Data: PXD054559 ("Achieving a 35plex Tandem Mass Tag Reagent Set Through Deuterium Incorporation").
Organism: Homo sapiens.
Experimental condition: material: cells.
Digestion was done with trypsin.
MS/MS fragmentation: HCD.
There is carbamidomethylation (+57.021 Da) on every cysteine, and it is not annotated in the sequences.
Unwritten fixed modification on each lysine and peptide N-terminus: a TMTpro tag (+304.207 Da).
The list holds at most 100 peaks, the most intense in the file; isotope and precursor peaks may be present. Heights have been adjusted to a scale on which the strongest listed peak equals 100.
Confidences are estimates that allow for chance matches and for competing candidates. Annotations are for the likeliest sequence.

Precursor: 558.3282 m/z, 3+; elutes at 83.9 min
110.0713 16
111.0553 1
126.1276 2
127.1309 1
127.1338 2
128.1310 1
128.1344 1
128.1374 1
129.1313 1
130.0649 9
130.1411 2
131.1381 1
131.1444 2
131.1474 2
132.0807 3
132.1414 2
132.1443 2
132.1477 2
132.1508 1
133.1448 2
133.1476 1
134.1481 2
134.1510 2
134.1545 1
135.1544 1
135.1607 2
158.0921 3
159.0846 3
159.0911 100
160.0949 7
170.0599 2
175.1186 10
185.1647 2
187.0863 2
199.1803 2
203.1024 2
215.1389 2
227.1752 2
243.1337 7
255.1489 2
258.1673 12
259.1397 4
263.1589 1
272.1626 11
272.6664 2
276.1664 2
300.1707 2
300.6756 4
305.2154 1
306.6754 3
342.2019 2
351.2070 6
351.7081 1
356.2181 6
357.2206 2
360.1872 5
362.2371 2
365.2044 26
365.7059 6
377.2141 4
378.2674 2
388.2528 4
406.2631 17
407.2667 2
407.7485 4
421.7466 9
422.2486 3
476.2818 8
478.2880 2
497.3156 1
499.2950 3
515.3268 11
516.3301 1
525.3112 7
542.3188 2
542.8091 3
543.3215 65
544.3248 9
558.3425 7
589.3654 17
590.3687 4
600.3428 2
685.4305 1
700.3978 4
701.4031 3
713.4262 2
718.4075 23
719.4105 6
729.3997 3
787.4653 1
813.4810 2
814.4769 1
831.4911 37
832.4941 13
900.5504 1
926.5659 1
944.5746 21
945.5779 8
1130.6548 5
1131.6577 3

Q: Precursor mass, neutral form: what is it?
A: 1671.963 Da, calculated as (m/z − 1.00728) × 3.

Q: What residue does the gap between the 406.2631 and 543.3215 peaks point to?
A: With a residue mass of 137.0589, histidine (H) matches the gap of 137.0584.

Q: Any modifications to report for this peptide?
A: No, none.

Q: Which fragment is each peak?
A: 110.0713 [Imm-H], 126.1276 [tag reporter], 127.1309 [tag reporter], 127.1338 [tag reporter], 128.1310 [tag reporter], 128.1344 [tag reporter], 128.1374 [tag reporter], 129.1313 [tag reporter], 130.1411 [tag reporter], 131.1381 [tag reporter], 131.1444 [tag reporter], 131.1474 [tag reporter], 132.1414 [tag reporter], 132.1443 [tag reporter], 132.1477 [tag reporter], 132.1508 [tag reporter], 133.1448 [tag reporter], 133.1476 [tag reporter], 134.1481 [tag reporter], 134.1510 [tag reporter], 134.1545 [tag reporter], 135.1544 [tag reporter], 135.1607 [tag reporter], 158.0921 [y1-NH3], 159.0911 [Imm-W], 160.0949 [Imm-W 13C], 175.1186 [y1], 199.1803 [internal LL-CO], 203.1024 [internal TT], 215.1389 [internal LE-CO], 227.1752 [internal LL], 243.1337 [internal LE], 259.1397 [y2-NH3], 263.1589 [b2-H2O²⁺], 272.1626 [b2²⁺], 272.6664 [b2²⁺ 13C], 276.1664 [y2], 300.1707 [internal WL], 305.2154 [intact tag], 342.2019 [internal ELV], 356.2181 [internal LLE], 357.2206 [internal LLE 13C], 360.1872 [y3-NH3], 365.2044 [b3²⁺], 365.7059 [b3²⁺ 13C], 377.2141 [y3], 378.2674 [a1], 406.2631 [b1], 407.2667 [b1 13C], 421.7466 [b4²⁺], 422.2486 [b4²⁺ 13C], 476.2818 [y4], 478.2880 [b5²⁺], 515.3268 [a2], 516.3301 [a2 13C], 525.3112 [b2-H2O], 542.8091 [b6²⁺], 543.3215 [b2], 544.3248 [b2 13C], 589.3654 [y5], 590.3687 [y5 13C], 700.3978 [y6-H2O], 701.4031 [y6-H2O 13C], 718.4075 [y6], 719.4105 [y6 13C], 729.3997 [b3], 813.4810 [y7-H2O], 814.4769 [y7-H2O 13C], 831.4911 [y7], 832.4941 [y7 13C], 926.5659 [y8-H2O], 944.5746 [y8], 945.5779 [y8 13C], 1130.6548 [y9], 1131.6577 [y9 13C]

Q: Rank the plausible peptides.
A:
1) THWLLELVTTR	99%

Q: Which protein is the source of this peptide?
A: Alpha-L-iduronidase (IDUA, P35475), residues 90 to 100.

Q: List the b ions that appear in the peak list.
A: b1, b2, b3, b4, b5 and b6.

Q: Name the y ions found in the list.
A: y1, y2, y3, y4, y5, y6, y7, y8 and y9.

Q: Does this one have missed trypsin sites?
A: No site was missed.